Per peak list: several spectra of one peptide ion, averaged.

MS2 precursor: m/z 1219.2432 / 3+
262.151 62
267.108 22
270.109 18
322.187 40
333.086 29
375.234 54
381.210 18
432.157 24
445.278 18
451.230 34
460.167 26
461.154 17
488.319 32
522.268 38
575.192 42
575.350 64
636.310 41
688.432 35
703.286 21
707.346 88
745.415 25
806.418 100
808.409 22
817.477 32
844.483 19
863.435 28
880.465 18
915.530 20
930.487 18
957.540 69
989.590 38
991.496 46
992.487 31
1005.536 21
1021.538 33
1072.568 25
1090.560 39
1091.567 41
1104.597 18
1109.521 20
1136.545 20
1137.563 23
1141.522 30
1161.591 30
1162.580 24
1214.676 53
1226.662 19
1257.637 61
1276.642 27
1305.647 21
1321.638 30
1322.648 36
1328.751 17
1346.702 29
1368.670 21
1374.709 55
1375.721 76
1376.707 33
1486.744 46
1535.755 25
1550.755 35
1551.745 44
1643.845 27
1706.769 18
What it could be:
1) ALHEANAVGQVAGGVPAMC[Carbamidomethyl]DGVTQGQ[Deamidated]DGM[Oxidation]ELSLLSR (55%)
2) ALHEANAVGQVAGGVPAMC[Carbamidomethyl]DGVTQ[Deamidated]GQDGM[Oxidation]ELSLLSR (40%)
Protein match: Phosphogluconate dehydratase (edd, P0ADF6)
Position in protein: 94-129
Species: Escherichia coli
Explained peaks (first sequence):
b8 806.42
b7 707.35
b15 M+1 1375.72
y9-CH4SO 957.54
y5 575.35
y2 262.15
b14-H2O 1257.64
b15 1374.71
y3 375.23
b10 991.50
y14 1551.75
internal-PAMC[Carbamidomethyl]D 575.19
b11 M+1 1091.57
b6 636.31
b3 322.19
b11 1090.56
b5 522.27
y6 688.43
b4 451.23
y9 1021.54
b15 M+2 1376.71
y4 488.32
y7 817.48
b10 M+1 992.49
b12 1161.59
a15 1346.70
internal-C[Carbamidomethyl]DG 333.09
b9 863.44
internal-PAMC[Carbamidomethyl] 460.17
y10-CH4SO 1072.57
internal-C[Carbamidomethyl]DGV 432.16
b12 M+1 1162.58
internal-HE 267.11

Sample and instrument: Biological source: Escherichia coli. The fragments were produced by HCD.